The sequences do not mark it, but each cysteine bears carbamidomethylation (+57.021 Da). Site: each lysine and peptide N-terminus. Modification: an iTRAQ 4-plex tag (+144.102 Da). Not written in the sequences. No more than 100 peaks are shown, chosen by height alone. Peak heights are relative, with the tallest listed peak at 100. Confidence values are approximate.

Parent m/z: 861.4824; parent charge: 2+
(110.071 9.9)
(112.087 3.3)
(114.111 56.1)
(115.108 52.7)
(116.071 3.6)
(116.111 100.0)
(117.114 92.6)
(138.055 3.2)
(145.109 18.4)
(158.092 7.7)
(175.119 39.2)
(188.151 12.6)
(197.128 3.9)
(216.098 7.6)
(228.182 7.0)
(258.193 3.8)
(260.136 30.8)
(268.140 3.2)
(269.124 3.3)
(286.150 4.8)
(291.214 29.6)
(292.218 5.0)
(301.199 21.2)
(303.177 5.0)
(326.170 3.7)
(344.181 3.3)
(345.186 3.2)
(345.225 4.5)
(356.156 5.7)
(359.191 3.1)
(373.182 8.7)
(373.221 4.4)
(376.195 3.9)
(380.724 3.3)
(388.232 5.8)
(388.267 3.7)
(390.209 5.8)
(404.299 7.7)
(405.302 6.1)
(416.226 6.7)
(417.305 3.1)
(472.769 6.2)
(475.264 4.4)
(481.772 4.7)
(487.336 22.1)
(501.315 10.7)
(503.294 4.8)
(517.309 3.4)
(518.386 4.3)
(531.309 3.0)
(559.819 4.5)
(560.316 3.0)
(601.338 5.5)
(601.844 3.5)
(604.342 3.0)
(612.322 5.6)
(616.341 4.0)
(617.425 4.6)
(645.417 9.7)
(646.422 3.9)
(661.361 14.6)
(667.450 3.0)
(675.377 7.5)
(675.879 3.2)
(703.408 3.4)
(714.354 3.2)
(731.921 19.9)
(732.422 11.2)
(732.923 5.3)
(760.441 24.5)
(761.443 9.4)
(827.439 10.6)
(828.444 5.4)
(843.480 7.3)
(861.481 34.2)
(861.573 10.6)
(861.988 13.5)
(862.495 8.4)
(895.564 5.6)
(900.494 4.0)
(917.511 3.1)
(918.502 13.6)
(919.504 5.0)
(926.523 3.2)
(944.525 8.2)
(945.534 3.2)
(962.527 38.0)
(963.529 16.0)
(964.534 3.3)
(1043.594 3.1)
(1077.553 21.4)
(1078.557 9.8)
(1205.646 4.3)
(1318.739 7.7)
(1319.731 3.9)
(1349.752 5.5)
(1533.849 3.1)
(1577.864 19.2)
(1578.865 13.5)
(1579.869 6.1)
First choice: DIKDTTVGTLSQR, firm, 99%
Modifications: only the fixed ones
Molecular formula: C67[13C]6H128N20[15N]2O25
Explained intensity: 65%
Cleavages seen: 11 of 12
Protein's organism: Mus musculus
Precursor neutral mass: 1720.950 Da
Order taken from the database: none
Peak annotations: [(112.087, "imm R-NH3"), (114.111, "reporter ion"), (115.108, "reporter ion"), (116.111, "reporter ion"), (117.114, "reporter ion"), (145.109, "cleaved tag"), (158.092, "y1-NH3"), (175.119, "y1"), (216.098, "internal SQ"), (260.136, "b1"), (286.150, "y2-NH3"), (303.177, "y2"), (345.225, "a2"), (359.191, "internal TTVG"), (373.182, "y3-NH3"), (373.221, "b2"), (388.232, "internal KD"), (390.209, "y3"), (472.769, "b6-H2O^2"), (481.772, "b6^2"), (501.315, "internal IKD"), (503.294, "y4"), (531.309, "b7^2"), (559.819, "b8^2"), (560.316, "b8^2 isotope"), (601.338, "b9-H2O^2"), (601.844, "b9-H2O^2 isotope"), (604.342, "y5"), (617.425, "a3"), (645.417, "b3"), (646.422, "b3 isotope"), (661.361, "y6"), (675.377, "y11^2"), (675.879, "y11^2 isotope"), (731.921, "y12^2"), (732.422, "y12^2 isotope"), (732.923, "y12^2 2nd isotope"), (760.441, "b4"), (761.443, "b4 isotope"), (843.480, "b5-H2O"), (861.481, "precursor^2"), (861.988, "precursor^2 isotope"), (862.495, "precursor^2 2nd isotope"), (944.525, "b6-H2O"), (945.534, "b6-H2O isotope"), (1043.594, "b7-H2O"), (1077.553, "y10"), (1078.557, "y10 isotope"), (1349.752, "y11")]

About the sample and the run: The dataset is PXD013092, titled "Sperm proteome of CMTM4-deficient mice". Source species: Mus musculus. Recorded for this sample: material: sperm; itraq mix: Cmtm4 knockout and wild type. Protease used: trypsin. Instrument of acquisition: Q Exactive.